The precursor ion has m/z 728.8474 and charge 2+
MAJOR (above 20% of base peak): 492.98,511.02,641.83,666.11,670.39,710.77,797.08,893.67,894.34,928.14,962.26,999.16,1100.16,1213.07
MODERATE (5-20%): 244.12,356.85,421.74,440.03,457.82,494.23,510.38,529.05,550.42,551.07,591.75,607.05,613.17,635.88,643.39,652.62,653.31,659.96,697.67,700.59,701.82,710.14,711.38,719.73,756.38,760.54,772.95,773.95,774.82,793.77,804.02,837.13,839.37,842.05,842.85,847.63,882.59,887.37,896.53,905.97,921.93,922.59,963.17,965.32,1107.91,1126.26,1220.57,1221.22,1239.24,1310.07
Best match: ENLTAMMDGYIAK
Match probability: 99%
Lower-ranked matches: none close
Molecular formula: C62H101N15O21S2; Calculated monoisotopic mass: 1455.6738 Da; Precursor mass error: +4.4 ppm; Matched intensity: 49%; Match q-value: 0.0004; Species: Trichococcus patagoniensis; Observed mass: 1455.680 Da
Assigned peaks:
b3	356.85
b4-H2O	440.03
b4	457.82
b5-H2O	511.02
b5	529.05
y10 2+	550.42
y5	551.07
y11 2+	607.05
b6	659.96
y6	666.11
parent-H2O 2+	719.73
b7-NH3	773.95
b7-NH3 iso1	774.82
y7	797.08
b8	905.97
y8	928.14
y9	999.16
y10	1100.16
b10	1126.26
b11-H2O	1221.22
b11	1239.24

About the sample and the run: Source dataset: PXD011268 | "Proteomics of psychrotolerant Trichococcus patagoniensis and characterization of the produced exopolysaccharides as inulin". Origin (species): Trichococcus patagoniensis. The proteins had been digested by trypsin. Note that the data were acquired on LTQ Orbitrap with CID fragmentation. Fragment tolerance: 0.5 m/z.